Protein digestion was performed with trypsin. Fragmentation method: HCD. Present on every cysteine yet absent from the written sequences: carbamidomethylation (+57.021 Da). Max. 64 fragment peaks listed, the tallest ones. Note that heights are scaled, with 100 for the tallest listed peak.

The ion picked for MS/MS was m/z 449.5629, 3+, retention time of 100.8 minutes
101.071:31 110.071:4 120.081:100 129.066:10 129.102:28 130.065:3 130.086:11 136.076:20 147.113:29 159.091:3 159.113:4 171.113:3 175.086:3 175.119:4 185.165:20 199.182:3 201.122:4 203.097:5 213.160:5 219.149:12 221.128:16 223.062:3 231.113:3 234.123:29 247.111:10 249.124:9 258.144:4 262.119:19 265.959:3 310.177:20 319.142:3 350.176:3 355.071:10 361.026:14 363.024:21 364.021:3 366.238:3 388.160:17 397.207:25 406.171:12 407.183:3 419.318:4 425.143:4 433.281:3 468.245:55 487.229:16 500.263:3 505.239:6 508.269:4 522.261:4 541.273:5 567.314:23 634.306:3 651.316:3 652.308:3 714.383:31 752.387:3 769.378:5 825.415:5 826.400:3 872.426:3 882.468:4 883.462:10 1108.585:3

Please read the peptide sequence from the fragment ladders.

A neutral mass of 1345.667 Da follows from the precursor at m/z 449.5629 with charge 3+.

y ladder, read from the C-terminal end, beginning with water plus a proton (19.018):
y1 147.113: +128.095 = K
y2 310.177: +163.064 = Y
y3 397.207: +87.030 = S
y4 468.245: +71.038 = A
y5 567.314: +99.069 = V
y6 714.383: +147.069 = F
Gap between the last y ion and the whole peptide (MH+): 632.29 = a gap of unknown composition

b-ion ladder, read starting at the N-terminus, from a single proton (1.007):
b2 262.119: +261.112 = perhaps F + N (order unknown)
b3 319.142: +57.023 = G
b4 406.171: +87.029 = S
b5 505.239: +99.068 = V

The complement of y 714.383 lies 128.06 from b 505.239: Q

Result: <261.112>GSVQFVASYK, incomplete where a mass is shown.

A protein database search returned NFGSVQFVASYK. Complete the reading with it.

261.112 Da is NF, whose residues add up to 261.111.
Its calculated mass is 1345.667 Da, and the precursor gives 1345.667.

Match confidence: 99%
Assigned peaks: [(147.11, "y1"), (310.18, "y2"), (397.21, "y3"), (468.25, "y4"), (567.31, "y5"), (714.38, "y6"), (262.12, "b2"), (319.14, "b3"), (406.17, "b4"), (505.24, "b5"), (129.10, "y1-H2O"), (130.09, "y1-NH3"), (825.42, "y7-NH3"), (388.16, "b4-H2O"), (487.23, "b5-H2O"), (234.12, "a2"), (171.11, "internal-VA"), (258.14, "internal-VAS"), (101.07, "immonium Q"), (120.08, "immonium F"), (136.08, "immonium Y")]